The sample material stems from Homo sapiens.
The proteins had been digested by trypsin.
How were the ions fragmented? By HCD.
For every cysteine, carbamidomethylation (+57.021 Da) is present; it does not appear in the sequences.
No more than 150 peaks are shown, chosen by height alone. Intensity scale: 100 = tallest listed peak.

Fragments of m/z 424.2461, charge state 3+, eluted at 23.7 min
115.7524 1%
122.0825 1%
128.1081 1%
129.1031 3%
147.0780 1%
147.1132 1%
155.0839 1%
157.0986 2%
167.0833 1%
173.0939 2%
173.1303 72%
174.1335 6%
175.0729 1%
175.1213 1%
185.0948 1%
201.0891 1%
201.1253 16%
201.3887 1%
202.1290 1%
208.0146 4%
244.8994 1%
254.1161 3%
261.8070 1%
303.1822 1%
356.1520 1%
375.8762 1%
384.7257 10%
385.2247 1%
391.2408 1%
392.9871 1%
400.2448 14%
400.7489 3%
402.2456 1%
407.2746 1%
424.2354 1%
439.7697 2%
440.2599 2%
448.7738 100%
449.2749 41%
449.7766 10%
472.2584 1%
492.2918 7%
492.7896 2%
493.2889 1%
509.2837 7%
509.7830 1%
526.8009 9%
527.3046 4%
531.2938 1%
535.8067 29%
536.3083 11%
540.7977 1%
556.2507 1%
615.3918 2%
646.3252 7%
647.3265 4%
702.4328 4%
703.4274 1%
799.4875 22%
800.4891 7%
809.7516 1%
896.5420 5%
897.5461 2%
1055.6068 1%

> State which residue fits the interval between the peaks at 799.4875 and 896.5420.
For a gap of 97.0545, the match is proline (P), with residue mass 97.0528.

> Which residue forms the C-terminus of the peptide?
Lysine [K].

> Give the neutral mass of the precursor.
The calculation (m/z − 1.00728) × 3 returns 1269.716 Da.

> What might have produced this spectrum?
SLSSPPSSKRPK
Reliability: very high

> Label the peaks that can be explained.
y1 = 147.1132, y6 = 702.4328, y7 = 799.4875, y7^2 = 400.2448, y8 = 896.5420, y8^2 = 448.7738, y9^2 = 492.2918, y10^2 = 535.8067, b2 = 201.1253, y1-H2O = 129.1031, y7-H2O^2 = 391.2408, y8-H2O^2 = 439.7697, y8-NH3^2 = 440.2599, y10-H2O^2 = 526.8009, a2 = 173.1303, internal SS-CO = 147.0780, internal SP-CO = 157.0986, internal SP-H2O = 167.0833, internal SS = 175.0729, internal SP = 185.0948, a2 M+1 = 174.1335, b2 M+1 = 202.1290, y7^2 M+1 = 400.7489, y8^2 M+1 = 449.2749, y8^2 M+2 = 449.7766, y9^2 M+1 = 492.7896, y9^2 M+2 = 493.2889, y10-H2O^2 M+1 = 527.3046, y10^2 M+1 = 536.3083, y7 M+1 = 800.4891, y8 M+1 = 897.5461

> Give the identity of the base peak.
The peak at m/z 448.7738 belongs to y8^2, i.e. the last 8 residues (PPSSKRPK), charge 2+.

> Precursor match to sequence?
Error +9.7 ppm vs. calculated m/z 424.2420.